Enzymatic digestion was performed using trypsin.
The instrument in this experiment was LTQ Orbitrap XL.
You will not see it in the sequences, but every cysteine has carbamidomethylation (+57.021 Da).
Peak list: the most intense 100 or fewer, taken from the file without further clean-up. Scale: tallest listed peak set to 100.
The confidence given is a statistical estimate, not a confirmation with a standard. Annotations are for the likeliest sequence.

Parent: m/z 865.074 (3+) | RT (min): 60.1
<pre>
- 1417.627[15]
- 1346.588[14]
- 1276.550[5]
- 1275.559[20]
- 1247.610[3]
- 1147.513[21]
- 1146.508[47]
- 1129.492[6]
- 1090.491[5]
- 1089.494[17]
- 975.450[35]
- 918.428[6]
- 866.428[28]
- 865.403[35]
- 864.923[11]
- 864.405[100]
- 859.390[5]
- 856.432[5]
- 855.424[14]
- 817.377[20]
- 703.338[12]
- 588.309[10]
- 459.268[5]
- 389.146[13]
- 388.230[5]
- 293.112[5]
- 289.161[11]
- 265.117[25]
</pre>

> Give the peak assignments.
y2 +NR at 289.161 | y3 +V at 388.230 | y4 +A at 459.268 | y5 +E at 588.309 | y6 +D at 703.338 | y7 +N at 817.377 | y8 +T at 918.428 | y9 +G at 975.450 | y10 +N at 1089.494 | y11 +G at 1146.508 | y12 +E at 1275.559 | y13 +A at 1346.588 | y14 +A at 1417.627 | b2 +EY at 293.112 | b11 at 1247.610 | y11-NH3 at 1129.492 | b3-H2O at 389.146 | a2 at 265.117 | p-NH3+++ at 859.390 | y10 iso1 at 1090.491 | y11 iso1 at 1147.513

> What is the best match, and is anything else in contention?
  EYNAKDKEVVAAEGNGTNDEAVNR [99%]

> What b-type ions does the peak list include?
b2 and b11.